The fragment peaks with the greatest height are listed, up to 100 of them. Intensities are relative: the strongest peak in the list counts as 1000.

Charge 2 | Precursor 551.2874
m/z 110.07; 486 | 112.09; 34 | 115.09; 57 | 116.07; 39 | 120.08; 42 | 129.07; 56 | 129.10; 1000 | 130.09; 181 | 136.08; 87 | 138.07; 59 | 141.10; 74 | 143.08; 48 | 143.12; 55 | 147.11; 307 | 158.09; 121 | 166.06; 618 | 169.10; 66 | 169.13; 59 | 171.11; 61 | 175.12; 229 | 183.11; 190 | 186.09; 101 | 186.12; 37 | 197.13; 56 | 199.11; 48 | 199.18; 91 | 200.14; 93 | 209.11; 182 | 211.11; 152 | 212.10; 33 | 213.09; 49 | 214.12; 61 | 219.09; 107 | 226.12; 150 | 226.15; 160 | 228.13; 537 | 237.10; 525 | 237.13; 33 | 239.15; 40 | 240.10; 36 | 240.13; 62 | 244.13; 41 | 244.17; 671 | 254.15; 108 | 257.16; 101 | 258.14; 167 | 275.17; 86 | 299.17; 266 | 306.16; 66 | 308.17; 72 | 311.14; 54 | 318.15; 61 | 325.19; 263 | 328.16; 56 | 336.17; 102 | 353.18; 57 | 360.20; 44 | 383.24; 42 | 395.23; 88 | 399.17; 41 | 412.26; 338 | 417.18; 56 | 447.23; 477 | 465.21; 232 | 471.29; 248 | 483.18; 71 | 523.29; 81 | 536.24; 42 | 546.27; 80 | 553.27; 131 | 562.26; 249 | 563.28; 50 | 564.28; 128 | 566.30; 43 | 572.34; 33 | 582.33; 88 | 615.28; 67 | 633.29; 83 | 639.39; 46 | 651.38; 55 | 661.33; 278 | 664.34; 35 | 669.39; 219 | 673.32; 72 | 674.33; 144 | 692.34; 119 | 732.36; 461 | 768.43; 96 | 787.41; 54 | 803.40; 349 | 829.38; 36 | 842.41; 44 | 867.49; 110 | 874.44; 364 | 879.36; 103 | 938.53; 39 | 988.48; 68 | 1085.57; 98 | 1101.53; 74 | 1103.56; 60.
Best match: LNAAAVDSGGAR [firm, 99%]
Modified residues: none; Monoisotopic mass: 1100.5574 Da; Precursor mass error: +2.6 ppm; Matched intensity: 29%; Bonds covered: 9 of 11; From protein: Regulatory protein zeste (LOC126910658, A0A2H1WGB2); Location: 57-68; Taxon: Spodoptera frugiperda; Measured neutral mass: 1100.560 Da; Stretches of unproven order: G9-A11
Peak assignments: 175.12: y(1), 360.20: y(4), 447.23: y(5), 562.26: y(6), 661.33: y(7), 732.36: y(8), 803.40: y(9), 874.44: y(10), 988.48: y(11), 228.13: b(2), 299.17: b(3), 158.09: y(1)-NH3, 211.11: b(2)-NH3, 353.18: b(4)-NH3, 523.29: b(6)-NH3, 200.14: a(2), 186.09: GGA internal, 214.12: AAA internal, 328.16: NAAA internal, 112.09: R-NH3 immonium

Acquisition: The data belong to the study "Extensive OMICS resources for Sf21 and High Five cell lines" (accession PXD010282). The study's record names Spodoptera frugiperda and Trichoplusia ni. Sample conditions: strain: Sf21; material: cells; extract: tryptic peptides, high pH reversed-phase prefractionated; method: MaxQuant Andromeda peak list, HCD FTMS. Cleavage enzyme: trypsin. The peak lists were processed by MaxQuant, which moves fragments of known charge to their 1+ m/z.